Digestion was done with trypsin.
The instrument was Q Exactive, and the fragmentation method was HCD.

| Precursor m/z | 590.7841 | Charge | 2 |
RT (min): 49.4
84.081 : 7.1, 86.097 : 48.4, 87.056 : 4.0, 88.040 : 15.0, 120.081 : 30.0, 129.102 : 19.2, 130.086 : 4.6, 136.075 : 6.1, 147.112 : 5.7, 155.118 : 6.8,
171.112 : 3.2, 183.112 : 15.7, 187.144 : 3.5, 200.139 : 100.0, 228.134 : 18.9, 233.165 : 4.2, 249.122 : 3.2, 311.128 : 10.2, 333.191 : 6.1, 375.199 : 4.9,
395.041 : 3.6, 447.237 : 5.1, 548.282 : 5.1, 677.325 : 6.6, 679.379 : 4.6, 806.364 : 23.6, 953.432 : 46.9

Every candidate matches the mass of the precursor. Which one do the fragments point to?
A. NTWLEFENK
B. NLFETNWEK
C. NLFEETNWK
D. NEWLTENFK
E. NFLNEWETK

C, NLFEETNWK.

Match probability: 99%
What each peak is:
  200.139 a2
  86.097 Imm-L/I
  953.432 y7
  120.081 Imm-F
  806.364 y6
  129.102 y1-H2O
  228.134 b2
  84.081 Imm-K-NH3
  677.325 y5
  333.191 y2
  147.112 y1
  548.282 y4
  447.237 y3
  375.199 b3
  130.086 y1-NH3
  87.056 a1